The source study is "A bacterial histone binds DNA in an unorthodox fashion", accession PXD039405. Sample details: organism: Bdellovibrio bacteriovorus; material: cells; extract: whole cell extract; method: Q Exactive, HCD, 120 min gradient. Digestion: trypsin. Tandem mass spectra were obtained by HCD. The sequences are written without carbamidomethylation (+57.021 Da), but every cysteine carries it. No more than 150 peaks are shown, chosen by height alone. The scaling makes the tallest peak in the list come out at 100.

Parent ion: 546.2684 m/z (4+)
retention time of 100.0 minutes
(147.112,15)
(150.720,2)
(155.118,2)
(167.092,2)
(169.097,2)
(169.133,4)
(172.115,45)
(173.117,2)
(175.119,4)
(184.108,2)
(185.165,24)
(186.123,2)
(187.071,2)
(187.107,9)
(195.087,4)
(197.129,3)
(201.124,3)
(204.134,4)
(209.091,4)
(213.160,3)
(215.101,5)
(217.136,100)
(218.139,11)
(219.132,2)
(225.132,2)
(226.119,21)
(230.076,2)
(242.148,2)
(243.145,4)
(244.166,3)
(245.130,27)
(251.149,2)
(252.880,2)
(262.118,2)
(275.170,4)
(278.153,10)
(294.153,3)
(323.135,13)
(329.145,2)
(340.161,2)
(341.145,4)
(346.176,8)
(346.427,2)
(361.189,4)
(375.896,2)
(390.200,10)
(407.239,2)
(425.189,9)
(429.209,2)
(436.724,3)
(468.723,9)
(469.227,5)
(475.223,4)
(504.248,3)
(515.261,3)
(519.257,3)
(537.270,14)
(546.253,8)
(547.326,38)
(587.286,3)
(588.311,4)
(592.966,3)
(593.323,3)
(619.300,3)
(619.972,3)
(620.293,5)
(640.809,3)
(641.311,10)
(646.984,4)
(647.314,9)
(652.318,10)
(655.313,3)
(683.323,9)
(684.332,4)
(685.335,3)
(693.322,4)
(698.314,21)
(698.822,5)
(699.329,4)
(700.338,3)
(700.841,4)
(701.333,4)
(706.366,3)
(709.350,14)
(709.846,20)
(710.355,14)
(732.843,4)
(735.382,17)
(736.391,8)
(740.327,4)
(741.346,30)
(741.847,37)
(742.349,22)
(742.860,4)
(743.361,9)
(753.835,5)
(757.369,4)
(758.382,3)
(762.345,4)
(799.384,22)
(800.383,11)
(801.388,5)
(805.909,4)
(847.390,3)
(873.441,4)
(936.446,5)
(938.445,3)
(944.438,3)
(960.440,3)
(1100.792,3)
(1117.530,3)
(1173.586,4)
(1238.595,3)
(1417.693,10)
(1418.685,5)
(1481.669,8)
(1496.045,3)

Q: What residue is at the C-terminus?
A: K = lysine.

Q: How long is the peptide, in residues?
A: It contains 18 residues.

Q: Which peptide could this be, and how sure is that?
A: MLVDNKPFTEAHFNLM(ox)MK (prob. 85%) / MLVDNKPFTEAHFNLMM(ox)K (prob. 10%)
The fragments leave the site open.

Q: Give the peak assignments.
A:
147.11 y1
217.14 a2
218.14 a2 13C
245.13 b2
278.15 y2
329.15 int. VDN
346.18 int. PFT
361.19 y3-CH4SO
425.19 y3
436.72 y7-CH4SO²⁺
468.72 y7²⁺
469.23 y7²⁺ 13C
504.25 y8²⁺
515.26 b9-NH3²⁺
537.27 y13³⁺
546.25 int. PFTEA
587.29 y10-CH4SO²⁺
619.30 y10²⁺
652.32 y5
683.32 b12-H2O²⁺
709.35 y12-CH4SO²⁺
709.85 y12-CH4SO²⁺ 13C
732.84 y12-NH3²⁺
735.38 y6-CH4SO
736.39 y6-CH4SO 13C
741.35 y12²⁺
741.85 y12²⁺ 13C
742.35 y12²⁺ 13C2
757.37 b13-NH3²⁺
799.38 y6
800.38 y6 13C
801.39 y6 13C2
936.45 y7
944.44 b16-NH3²⁺
1417.69 y12-CH4SO
1418.69 y12-CH4SO 13C
1481.67 y12

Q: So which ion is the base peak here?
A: You are looking at a2 at m/z 217.136, which corresponds to the first 2 residues (ML), charge 1+, minus CO.

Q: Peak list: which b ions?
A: b2.

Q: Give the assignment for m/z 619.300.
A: m/z 619.300 is labelled y10²⁺, which refers to the last 10 residues (TEAHFNLMMK), charge 2+.